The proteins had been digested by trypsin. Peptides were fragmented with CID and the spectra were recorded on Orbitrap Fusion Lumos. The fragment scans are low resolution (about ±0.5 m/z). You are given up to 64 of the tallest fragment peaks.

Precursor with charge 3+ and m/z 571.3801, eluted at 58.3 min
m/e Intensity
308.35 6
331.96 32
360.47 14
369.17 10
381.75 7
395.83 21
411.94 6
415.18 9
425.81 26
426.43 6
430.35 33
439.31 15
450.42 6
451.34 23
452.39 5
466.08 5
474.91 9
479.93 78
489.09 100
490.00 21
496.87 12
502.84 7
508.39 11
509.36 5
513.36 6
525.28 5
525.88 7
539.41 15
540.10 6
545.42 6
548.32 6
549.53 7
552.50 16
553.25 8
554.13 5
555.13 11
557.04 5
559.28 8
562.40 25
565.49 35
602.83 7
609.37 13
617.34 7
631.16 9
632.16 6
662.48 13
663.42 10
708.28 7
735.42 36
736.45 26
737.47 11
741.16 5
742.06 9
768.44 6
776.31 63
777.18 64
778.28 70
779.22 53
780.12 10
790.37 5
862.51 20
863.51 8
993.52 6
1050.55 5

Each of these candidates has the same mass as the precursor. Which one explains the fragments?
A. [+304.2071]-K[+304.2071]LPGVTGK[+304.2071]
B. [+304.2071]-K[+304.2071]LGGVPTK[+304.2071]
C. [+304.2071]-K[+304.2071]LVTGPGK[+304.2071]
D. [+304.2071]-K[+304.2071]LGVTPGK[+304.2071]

(C)
Tally of matched b and y ions: 12 for A, 7 for B, 15 for C and 9 for D.

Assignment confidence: 0.95
Matched peaks:
* 451.34 = y1
* 508.39 = y2
* 662.48 = y4
* 331.96 = y4^2
* 862.51 = y6
* 369.17 = b1^2
* 425.81 = b2^2
* 525.88 = b4^2
* 602.83 = b6^2
* 565.49 = p-H2O^3
* 452.39 = y1+i
* 509.36 = y2+i
* 863.51 = y6+i